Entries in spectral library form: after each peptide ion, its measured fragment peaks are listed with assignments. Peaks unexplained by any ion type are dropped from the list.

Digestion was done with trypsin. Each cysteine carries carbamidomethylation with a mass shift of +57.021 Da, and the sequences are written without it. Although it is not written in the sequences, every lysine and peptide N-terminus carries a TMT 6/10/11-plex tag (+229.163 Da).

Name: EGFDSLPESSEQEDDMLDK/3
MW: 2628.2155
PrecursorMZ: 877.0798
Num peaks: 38
120.081 5 imm F
183.149 17 internal LP-28
189.087 4 internal ES-28
199.071 7 internal ES-18
199.107 31 internal PE-28
211.144 24 internal LP
217.081 13 internal ES
227.102 40 internal PE
230.170 58 cleaved tag
240.097 14 internal EQ-18
245.076 14 internal ED
258.107 14 internal EQ
296.124 15 internal PES-18
314.134 16 internal PES
331.217 4 a1
355.122 4 internal QED-18
359.212 9 b1
373.135 5 internal QED
376.275 100 y1
401.167 5 internal PESS
473.291 6 y2-18
491.302 65 y2
530.209 5 internal PESSE
535.305 5 a3
563.302 13 b3
604.385 41 y3
678.328 69 b4
735.425 23 y4
737.364 10 a5
747.349 24 b5-18
765.359 81 b5
832.439 12 y5-18
850.449 51 y5
860.432 17 b6-18
965.479 15 y6
1094.515 6 y7
1104.538 9 b8
1205.546 6 y8-17
Probability correct: 99%

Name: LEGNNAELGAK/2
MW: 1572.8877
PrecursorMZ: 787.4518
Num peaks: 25
230.170 100 cleaved tag
315.258 15 a1
343.253 13 b1
376.275 29 y1
447.312 10 y2
472.296 19 b2
486.324 3 y3-18
504.333 18 y3
529.320 4 b3
615.364 3 a4
617.418 20 y4
643.359 6 b4
729.405 4 a5
746.458 6 y5
757.397 14 b5
778.444 3 prec-18(2+)
778.935 12 prec-17(2+)
817.495 4 y6
828.440 8 b6
931.535 4 y7
957.481 15 b7
1070.556 6 b8
1102.600 6 y9
1198.621 5 b10
1231.639 4 y10
Probability correct: 99%